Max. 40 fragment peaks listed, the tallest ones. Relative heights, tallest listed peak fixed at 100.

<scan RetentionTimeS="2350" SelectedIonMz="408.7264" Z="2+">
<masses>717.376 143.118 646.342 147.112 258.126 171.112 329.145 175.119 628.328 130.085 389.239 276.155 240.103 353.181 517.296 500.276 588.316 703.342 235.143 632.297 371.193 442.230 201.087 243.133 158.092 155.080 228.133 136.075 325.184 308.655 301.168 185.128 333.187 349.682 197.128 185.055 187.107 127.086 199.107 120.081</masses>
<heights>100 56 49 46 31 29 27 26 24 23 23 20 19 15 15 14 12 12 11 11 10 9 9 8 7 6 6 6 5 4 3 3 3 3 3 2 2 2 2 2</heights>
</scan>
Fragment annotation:
- 147.112: y1
- 276.155: y2
- 389.239: y3
- 517.296: y4
- 646.342: y5
- 717.376: y6
- 171.112: b2
- 130.085: y1-NH3
- 500.276: y4-NH3
- 628.328: y5-H2O
- 143.118: a2
- 201.087: internal-AE
- 243.133: internal-LE
- 329.145: internal-AEQ
- 353.181: internal-EQL-H2O
- 371.193: internal-EQL
- 442.230: internal-AEQL
Sequences that fit:
#1 VAEQLEK | 0.99
Modifications: none
Elemental formula: C35H61N9O13
Theoretical neutral mass: 815.4389 Da
Error: -0.8 ppm
Matched intensity: 72%
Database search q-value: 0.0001
Neutral mass: 815.438 Da
Stretches of unproven order: none

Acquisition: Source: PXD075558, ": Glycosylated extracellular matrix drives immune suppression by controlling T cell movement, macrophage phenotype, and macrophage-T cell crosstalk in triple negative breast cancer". The origin of the sample is Homo sapiens. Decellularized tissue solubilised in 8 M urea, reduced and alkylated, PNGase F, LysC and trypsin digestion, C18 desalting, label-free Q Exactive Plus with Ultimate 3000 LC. Digestion of the proteins employed trypsin.